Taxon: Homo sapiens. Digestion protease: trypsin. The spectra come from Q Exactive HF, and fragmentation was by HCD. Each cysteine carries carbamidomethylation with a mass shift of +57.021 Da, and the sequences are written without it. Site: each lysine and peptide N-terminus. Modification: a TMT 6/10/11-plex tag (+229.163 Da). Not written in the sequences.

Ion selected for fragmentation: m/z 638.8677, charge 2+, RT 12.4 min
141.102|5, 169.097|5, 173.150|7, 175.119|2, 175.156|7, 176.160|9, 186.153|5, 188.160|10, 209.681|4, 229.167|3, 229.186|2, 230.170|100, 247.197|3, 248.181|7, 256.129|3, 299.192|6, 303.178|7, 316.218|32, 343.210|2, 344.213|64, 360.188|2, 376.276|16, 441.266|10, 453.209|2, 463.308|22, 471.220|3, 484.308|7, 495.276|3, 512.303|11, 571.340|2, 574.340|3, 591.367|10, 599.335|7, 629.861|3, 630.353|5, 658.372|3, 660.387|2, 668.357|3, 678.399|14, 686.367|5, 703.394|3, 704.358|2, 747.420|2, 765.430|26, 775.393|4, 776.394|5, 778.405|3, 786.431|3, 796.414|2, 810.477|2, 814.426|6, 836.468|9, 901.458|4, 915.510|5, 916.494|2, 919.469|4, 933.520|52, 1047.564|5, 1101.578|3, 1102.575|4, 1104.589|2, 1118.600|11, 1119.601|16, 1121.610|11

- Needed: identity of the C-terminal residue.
  It is lysine (K).

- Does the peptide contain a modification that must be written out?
  No.

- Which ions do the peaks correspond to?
  141.10 internal-PA-CO; 169.10 internal-PA; 230.17 whole tag; 256.13 internal-PAS; 316.22 a1; 344.21 b1; 376.28 y1; 441.27 b2; 463.31 y2; 471.22 internal-PASSQ; 484.31 a3; 495.28 b3-NH3; 512.30 b3; 571.34 a4; 574.34 y3-NH3; 591.37 y3; 599.34 b4; 629.86 parent-H2O++; 630.35 parent-NH3++; 658.37 a5; 660.39 y4-H2O; 668.36 b5-H2O; 678.40 y4; 686.37 b5; 747.42 y5-H2O; 765.43 y5; 786.43 a6; 796.41 b6-H2O; 814.43 b6; 836.47 y6; 901.46 b7; 915.51 y7-H2O; 916.49 y7-NH3; 933.52 y7

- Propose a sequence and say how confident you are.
  NPASSQSK
Confidence: 0.99

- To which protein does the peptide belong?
  GRB2-associated-binding protein 1 (GAB1, Q13480), residues 222 to 229.

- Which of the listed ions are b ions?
  b1, b2, b3, b4, b5, b6 and b7.

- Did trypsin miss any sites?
  No, none.

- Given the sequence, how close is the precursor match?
  +1.6 ppm, based on a calculated m/z of 638.8667.